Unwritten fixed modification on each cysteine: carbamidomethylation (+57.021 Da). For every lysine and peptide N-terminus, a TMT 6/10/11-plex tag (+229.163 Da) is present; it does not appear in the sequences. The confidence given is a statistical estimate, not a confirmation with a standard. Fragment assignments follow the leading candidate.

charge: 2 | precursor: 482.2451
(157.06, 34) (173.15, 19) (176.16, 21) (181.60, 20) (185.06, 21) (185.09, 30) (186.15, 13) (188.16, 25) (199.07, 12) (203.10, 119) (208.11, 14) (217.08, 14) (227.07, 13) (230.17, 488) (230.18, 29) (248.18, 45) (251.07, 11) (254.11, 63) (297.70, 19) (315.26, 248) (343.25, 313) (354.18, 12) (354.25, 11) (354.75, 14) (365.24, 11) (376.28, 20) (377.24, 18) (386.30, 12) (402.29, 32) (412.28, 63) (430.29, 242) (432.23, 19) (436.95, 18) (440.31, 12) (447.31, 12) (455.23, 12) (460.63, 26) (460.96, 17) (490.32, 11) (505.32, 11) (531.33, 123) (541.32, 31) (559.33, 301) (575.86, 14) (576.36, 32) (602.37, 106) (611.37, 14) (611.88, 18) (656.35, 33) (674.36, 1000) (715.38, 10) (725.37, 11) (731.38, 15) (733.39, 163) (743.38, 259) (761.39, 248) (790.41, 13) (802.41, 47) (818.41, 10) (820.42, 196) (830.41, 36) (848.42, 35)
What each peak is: y(2) +SP 203.10, b(1) +I 343.25, b(2) +S 430.29, b(3) +E 559.33, b(4) +D 674.36, b(5) +S 761.39, b(6) +S 848.42, y(2)-H2O 185.09, b(2)-H2O 412.28, b(3)-H2O 541.32, b(4)-H2O 656.35, b(5)-H2O 743.38, b(6)-H2O 830.41, a(1) 315.26, a(2) 402.29, a(3) 531.33, a(5) 733.39, a(6) 820.42, internal SE-H2O 199.07, internal SE 217.08, tag ion 230.17
Plausible peptides:
- ISEDSSP (98%)
Chemical formula: C37[13C]4H67N8[15N]O17
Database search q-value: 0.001
Precursor neutral mass: 962.476 Da
Order not shown by the fragments: none

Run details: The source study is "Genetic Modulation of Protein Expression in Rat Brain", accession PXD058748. The analysed material came from Rattus norvegicus. Sample conditions: material: whole brain. Digestion enzyme: trypsin. Run on Orbitrap Fusion, fragmented with HCD.